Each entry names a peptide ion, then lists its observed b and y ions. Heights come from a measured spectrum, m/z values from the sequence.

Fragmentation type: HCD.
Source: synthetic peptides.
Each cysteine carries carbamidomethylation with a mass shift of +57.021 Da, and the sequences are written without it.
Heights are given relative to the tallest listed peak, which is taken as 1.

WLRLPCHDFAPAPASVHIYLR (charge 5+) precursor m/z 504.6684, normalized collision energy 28
175.119(0.033) y(1)+
288.203(0.011) y(2)+
351.208(0.065) y(5)++
352.538(0.373) y(9)+++
360.180(0.020) b(8)+++
400.742(0.039) y(6)++
408.568(0.064) y(11)+++
409.203(0.040) b(9)+++
432.882(0.053) b(10)+++
444.259(0.087) y(7)++
451.266(0.075) y(3)+
479.777(0.150) y(8)++
481.270(0.011) y(13)+++
482.253(0.025) b(7)++
528.303(0.941) y(9)++
539.766(0.217) b(8)++
563.822(0.070) y(10)++
564.350(0.101) y(4)+
612.348(0.096) y(11)++
613.300(0.248) b(9)++
648.819(1.000) b(10)++
697.345(0.024) b(11)++
701.409(0.128) y(5)+
732.864(0.111) b(12)++
800.478(0.019) y(6)+
826.439(0.012) b(6)+
887.510(0.053) y(7)+
958.547(0.027) y(8)+
1055.600(0.016) y(9)+

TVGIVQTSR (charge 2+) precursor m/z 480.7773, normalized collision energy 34
175.119(0.161) y(1)+
201.123(0.294) b(2)+
258.145(0.210) b(3)+
262.151(0.028) y(2)+
352.208(0.021) y(6)++
363.199(0.068) y(3)+
491.257(0.130) y(4)+
590.326(0.381) y(5)+
703.410(0.056) y(6)+
760.431(1.000) y(7)+

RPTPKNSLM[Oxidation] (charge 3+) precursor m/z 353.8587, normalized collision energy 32
166.053(1.000) y(1)+
254.161(0.950) b(2)+
347.703(0.124) b(6)++
355.209(0.816) b(3)+
391.219(0.215) b(7)++
452.262(0.082) b(4)+
580.357(0.293) b(5)+
694.399(0.075) b(6)+
781.432(0.032) b(7)+

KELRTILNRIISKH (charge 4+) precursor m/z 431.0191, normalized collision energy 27
156.077(1.000) y(1)+
264.169(0.014) b(4)++
375.568(0.013) b(9)+++
413.263(0.012) b(10)+++
434.262(0.022) y(7)++
479.968(0.017) b(12)+++
484.288(0.013) y(4)+
488.644(0.250) y(12)+++
490.804(0.056) y(8)++
522.667(0.517) b(13)+++
531.658(0.694) y(13)+++
547.346(0.022) y(9)++
562.849(0.017) b(9)++
597.870(0.013) y(10)++
675.933(0.041) b(11)++
719.449(0.510) b(12)++

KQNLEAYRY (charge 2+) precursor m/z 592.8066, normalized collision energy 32
182.081(0.040) y(1)+
257.161(0.096) b(2)+
338.182(0.054) y(2)+
371.204(0.037) b(3)+
484.288(0.020) b(4)+
501.246(0.077) y(3)+
502.270(0.038) b(8)++
528.759(0.018) y(8)++
572.283(0.262) y(4)+
613.330(0.018) b(5)+
684.367(0.016) b(6)+
701.325(0.376) y(5)+
814.409(0.289) y(6)+
847.431(0.012) b(7)+
928.452(1.000) y(7)+
1056.511(0.717) y(8)+

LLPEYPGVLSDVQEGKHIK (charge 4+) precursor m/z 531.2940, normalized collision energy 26
147.113(0.026) y(1)+
227.175(0.253) b(2)+
260.197(0.025) y(2)+
291.690(0.008) y(5)++
356.211(0.004) y(6)++
380.872(0.011) y(10)+++
397.256(0.031) y(3)+
418.566(0.124) y(11)+++
420.240(0.013) y(7)++
451.589(0.006) y(12)+++
453.271(0.028) b(4)+
469.775(0.085) y(8)++
502.947(0.199) y(14)+++
525.351(0.005) y(4)+
527.288(0.144) y(9)++
557.302(0.040) y(15)+++
570.804(0.732) y(10)++
582.372(0.032) y(5)+
616.334(0.101) b(5)+
621.660(0.003) b(17)+++
627.346(0.750) y(11)++
632.667(1.000) y(17)+++
670.362(0.017) y(18)+++
676.880(0.068) y(12)++
705.391(0.182) y(13)++
711.415(0.039) y(6)+
753.917(0.375) y(14)++
770.408(0.148) b(7)+
835.449(0.189) y(15)++
839.473(0.035) y(7)+
869.477(0.075) b(8)+
899.970(0.043) y(16)++
938.542(0.017) y(8)+
1053.569(0.008) y(9)+
1140.601(0.017) y(10)+
1253.685(0.006) y(11)+

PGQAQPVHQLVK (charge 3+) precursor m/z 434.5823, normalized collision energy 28
147.113(0.446) y(1)+
155.081(0.231) b(2)+
246.181(0.128) y(2)+
283.140(0.405) b(3)+
312.695(0.224) y(5)++
354.177(0.354) b(4)+
359.265(0.081) y(3)+
408.212(0.128) b(8)++
410.756(0.493) y(7)++
472.241(0.688) b(9)++
474.785(0.008) y(8)++
482.236(0.833) b(5)+
487.324(0.183) y(4)+
510.303(0.142) y(9)++
528.783(0.372) b(10)++
574.333(0.065) y(10)++
578.317(0.097) b(11)++
579.289(0.069) b(6)+
602.844(0.713) y(11)++
624.383(0.819) y(5)+
678.357(0.089) b(7)+
723.451(0.130) y(6)+
815.416(0.079) b(8)+
820.504(1.000) y(7)+
943.474(0.008) b(9)+
948.562(0.038) y(8)+
1019.600(0.116) y(9)+
1056.558(0.011) b(10)+

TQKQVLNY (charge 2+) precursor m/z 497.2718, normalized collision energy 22
182.081(0.572) y(1)+
230.114(0.627) b(2)+
293.171(0.013) b(5)++
296.124(1.000) y(2)+
349.713(0.094) b(6)++
358.208(0.048) b(3)+
406.735(0.729) b(7)++
409.208(0.263) y(3)+
446.748(0.093) y(7)++
486.267(0.121) b(4)+
508.277(0.042) y(4)+
585.336(0.450) b(5)+
636.335(0.056) y(5)+
698.420(0.963) b(6)+
764.430(0.933) y(6)+
812.462(0.331) b(7)+
892.489(0.044) y(7)+